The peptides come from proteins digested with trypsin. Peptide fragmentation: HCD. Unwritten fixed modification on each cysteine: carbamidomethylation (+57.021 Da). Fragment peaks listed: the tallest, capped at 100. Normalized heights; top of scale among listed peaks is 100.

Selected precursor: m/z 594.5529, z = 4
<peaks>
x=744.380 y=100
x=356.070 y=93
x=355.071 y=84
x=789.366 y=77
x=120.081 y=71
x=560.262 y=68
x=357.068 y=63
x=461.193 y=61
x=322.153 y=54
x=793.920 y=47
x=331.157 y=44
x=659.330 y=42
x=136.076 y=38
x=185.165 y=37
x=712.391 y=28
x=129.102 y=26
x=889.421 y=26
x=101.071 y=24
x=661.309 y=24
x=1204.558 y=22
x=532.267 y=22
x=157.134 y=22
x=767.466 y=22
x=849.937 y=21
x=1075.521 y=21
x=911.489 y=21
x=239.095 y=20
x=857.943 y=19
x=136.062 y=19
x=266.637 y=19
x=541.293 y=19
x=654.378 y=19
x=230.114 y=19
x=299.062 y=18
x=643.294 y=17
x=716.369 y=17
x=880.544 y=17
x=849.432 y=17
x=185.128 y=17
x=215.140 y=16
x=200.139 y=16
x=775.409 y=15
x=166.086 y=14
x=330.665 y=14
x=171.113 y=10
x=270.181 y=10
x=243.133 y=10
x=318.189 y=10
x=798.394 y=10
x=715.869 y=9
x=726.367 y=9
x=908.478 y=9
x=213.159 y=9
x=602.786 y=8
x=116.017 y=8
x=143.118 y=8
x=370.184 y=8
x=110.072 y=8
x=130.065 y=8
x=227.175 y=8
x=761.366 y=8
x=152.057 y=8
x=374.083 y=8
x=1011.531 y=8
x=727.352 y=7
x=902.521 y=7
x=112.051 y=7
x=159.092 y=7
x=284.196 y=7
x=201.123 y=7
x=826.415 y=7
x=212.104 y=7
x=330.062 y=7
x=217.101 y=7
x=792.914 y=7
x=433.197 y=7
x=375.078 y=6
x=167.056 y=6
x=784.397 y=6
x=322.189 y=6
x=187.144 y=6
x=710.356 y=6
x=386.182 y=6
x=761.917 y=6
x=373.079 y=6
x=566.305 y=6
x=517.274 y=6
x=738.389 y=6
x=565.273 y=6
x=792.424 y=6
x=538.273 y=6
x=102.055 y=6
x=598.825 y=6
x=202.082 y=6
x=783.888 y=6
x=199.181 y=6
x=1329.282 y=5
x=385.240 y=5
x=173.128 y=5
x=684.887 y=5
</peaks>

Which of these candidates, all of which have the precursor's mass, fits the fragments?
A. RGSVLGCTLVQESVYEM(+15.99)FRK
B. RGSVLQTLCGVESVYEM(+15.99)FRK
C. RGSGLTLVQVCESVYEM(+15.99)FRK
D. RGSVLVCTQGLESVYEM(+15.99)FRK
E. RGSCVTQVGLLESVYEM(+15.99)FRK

E, sequence RGSCVTQVGLLESVYEM(+15.99)FRK.

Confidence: near certain
Interpreted peaks: [(101.07, "immonium Q"), (102.06, "immonium E"), (120.08, "immonium F"), (129.10, "y1-H2O"), (136.08, "immonium Y"), (143.12, "int. GL-CO"), (171.11, "int. GL"), (173.13, "int. VT-CO"), (199.18, "int. LL-CO"), (201.12, "int. VT"), (212.10, "int. TQ-H2O"), (215.14, "int. LE-CO"), (227.18, "int. LL"), (230.11, "int. TQ"), (243.13, "int. LE"), (270.18, "int. VGL"), (284.20, "int. GLL"), (322.15, "b6-H2O(2+)"), (331.16, "b6(2+)"), (386.18, "b7-H2O(2+)"), (433.20, "a4"), (461.19, "b4"), (532.27, "a5"), (560.26, "b5"), (602.79, "y9(2+)"), (643.29, "b6-H2O"), (659.33, "y10(2+)"), (661.31, "b6"), (715.87, "y11(2+)"), (726.37, "y5"), (744.38, "y12(2+)"), (761.37, "a7"), (761.92, "y13-CH4SO(2+)"), (789.37, "b7"), (793.92, "y13(2+)"), (849.43, "y14-NH3(2+)"), (849.94, "y14-NH3(2+) M+1"), (857.94, "y14(2+)"), (889.42, "y6"), (908.48, "y15(2+)"), (1011.53, "y8-CH4SO"), (1075.52, "y8"), (1204.56, "y9")]